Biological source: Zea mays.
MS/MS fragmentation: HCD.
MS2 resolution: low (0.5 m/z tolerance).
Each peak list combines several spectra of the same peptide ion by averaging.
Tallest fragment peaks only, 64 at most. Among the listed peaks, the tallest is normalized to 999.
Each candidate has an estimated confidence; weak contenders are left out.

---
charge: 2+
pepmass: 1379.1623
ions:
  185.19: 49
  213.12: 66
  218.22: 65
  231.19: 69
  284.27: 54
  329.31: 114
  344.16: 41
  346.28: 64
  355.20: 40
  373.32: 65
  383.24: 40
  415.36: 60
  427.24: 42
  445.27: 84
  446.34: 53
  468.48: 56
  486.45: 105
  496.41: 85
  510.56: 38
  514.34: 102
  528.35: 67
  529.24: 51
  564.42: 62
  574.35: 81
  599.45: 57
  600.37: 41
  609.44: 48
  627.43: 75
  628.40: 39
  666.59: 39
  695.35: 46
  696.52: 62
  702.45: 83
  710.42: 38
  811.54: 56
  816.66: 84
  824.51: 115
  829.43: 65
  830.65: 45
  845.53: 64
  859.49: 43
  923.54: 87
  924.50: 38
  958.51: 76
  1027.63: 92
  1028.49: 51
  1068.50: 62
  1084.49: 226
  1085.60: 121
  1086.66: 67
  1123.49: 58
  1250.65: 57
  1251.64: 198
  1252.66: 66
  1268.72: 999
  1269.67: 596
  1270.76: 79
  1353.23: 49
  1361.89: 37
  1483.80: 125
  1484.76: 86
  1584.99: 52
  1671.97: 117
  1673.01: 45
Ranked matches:
#1 IVATELSDEQSTSQPSGPNNQEVQAK: firm, 99%
PTMs: none
Theoretical neutral mass: 2756.3101 Da
Backbone bonds with an ion: 17 of 25
Order not shown by the fragments: I1-V2, T4-E5, S7-D8, S11-T12, S13-Q14, P15-S16, P18-N19, A25-K26
Fragment matches: 185.19 is a2; 213.12 is b2; 218.22 is y2; 284.27 is b3; 329.31 is y3-17; 346.28 is y3; 427.24 is y4-18; 445.27 is y4; 486.45 is a5; 496.41 is b5-18; 514.34 is b5; 574.35 is y5; 599.45 is a6; 609.44 is b6-18; 627.43 is b6; 628.40 is b6 isotope; 696.52 is b7-18; 702.45 is y6; 811.54 is b8-18; 816.66 is y7; 829.43 is b8; 958.51 is b9; 1027.63 is y9; 1028.49 is y9 isotope; 1068.50 is b10-18; 1084.49 is y10; 1085.60 is y10 isotope; 1250.65 is y12-18; 1251.64 is y12-17; 1252.66 is y12-17 isotope; 1268.72 is y12; 1269.67 is y12 isotope; 1483.80 is y14; 1484.76 is y14 isotope; 1671.97 is y16; 1673.01 is y16 isotope